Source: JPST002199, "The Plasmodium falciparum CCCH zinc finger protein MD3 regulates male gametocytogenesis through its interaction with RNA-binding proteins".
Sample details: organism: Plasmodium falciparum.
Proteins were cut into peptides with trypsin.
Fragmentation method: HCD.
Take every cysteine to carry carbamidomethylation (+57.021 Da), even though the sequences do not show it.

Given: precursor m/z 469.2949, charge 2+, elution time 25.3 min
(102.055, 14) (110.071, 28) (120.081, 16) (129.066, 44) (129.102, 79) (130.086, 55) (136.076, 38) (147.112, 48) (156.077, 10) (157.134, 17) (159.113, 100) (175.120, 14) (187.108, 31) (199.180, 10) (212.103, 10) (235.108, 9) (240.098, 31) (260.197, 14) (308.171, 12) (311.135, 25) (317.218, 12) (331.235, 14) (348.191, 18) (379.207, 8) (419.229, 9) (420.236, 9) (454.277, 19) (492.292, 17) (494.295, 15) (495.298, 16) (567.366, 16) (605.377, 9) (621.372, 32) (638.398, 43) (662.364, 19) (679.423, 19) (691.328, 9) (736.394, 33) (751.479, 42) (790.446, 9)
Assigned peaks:
- 147.112: y1
- 260.197: y2
- 317.218: y3
- 454.277: y4
- 567.366: y5
- 638.398: y6
- 751.479: y7
- 187.108: b2
- 621.372: b6
- 129.102: y1-H2O
- 130.086: y1-NH3
- 159.113: a2
- 308.171: internal IHG
- 379.207: internal AIHG
- 110.071: H immonium
Proposed peptides:
#1 SVIAIHGIK, probability 0.99
Modified residues: none | Calculated mass: 936.5757 Da | Error: -0.4 ppm | Matched intensity: 55% | Bonds covered: 7 of 8 | Precursor neutral mass: 936.575 Da | Termini: one end was not made by the enzyme